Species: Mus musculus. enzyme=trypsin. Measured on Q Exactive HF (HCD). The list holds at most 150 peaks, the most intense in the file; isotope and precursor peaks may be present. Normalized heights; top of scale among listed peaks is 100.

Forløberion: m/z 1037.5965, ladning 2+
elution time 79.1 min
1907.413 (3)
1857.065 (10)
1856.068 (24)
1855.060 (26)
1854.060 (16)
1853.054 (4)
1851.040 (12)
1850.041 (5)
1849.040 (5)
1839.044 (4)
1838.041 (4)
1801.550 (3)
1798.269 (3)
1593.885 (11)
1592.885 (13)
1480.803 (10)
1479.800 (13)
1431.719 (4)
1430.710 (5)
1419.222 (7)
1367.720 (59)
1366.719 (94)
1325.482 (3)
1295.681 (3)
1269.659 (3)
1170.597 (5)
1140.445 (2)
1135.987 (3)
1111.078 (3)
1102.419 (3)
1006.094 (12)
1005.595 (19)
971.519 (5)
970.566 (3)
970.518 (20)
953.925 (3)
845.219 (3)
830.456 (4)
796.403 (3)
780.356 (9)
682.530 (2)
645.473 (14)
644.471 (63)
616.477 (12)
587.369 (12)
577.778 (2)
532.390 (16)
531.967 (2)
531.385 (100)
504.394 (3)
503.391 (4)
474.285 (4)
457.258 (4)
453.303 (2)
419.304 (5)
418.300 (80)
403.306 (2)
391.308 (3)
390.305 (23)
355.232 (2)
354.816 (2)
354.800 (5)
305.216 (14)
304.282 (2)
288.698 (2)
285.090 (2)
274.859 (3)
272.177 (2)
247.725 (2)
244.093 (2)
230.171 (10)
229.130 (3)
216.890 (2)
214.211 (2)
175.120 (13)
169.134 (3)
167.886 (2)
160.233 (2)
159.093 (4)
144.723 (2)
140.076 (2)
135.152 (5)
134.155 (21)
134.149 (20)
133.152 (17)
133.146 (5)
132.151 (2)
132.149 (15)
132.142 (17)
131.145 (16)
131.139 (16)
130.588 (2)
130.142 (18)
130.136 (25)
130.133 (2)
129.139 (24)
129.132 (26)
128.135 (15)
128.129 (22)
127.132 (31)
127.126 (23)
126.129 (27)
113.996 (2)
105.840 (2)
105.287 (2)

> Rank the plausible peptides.
[TMTpro]-LLIPVAEGM[Oxidation]NEIWLR
Confidence: 99%

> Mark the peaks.
y1 175.12, y3 474.29, y4 587.37, y6 830.46, y12 1430.71, b1 418.30, b2 531.39, b3 644.47, y3-NH3 457.26, y8-CH4SO 970.52, y10-CH4SO 1170.60, y11-CH4SO 1269.66, y12-CH4SO 1366.72, y13-CH4SO 1479.80, y14-CH4SO 1592.89, a1 390.31, a2 503.39, a3 616.48, prec-CH4SO^2 1005.60, internal-NE 244.09, imm W 159.09, cleaved tag 305.22, tag reporter 126.13, tag reporter 127.13, tag reporter 127.13, tag reporter 128.13, tag reporter 128.14, tag reporter 129.13, tag reporter 129.14, tag reporter 130.13, tag reporter 130.14, tag reporter 130.14, tag reporter 131.14, tag reporter 131.15, tag reporter 132.14, tag reporter 132.15, tag reporter 132.15, tag reporter 133.15, tag reporter 133.15, tag reporter 134.15, tag reporter 134.16, tag reporter 135.15, a1+i 391.31, b1+i 419.30, b2+i 532.39, b3+i 645.47, y8-CH4SO+i 971.52, prec-CH4SO^2+i 1006.09, y12-CH4SO+i 1367.72, y12+i 1431.72, y13-CH4SO+i 1480.80, y14-CH4SO+i 1593.89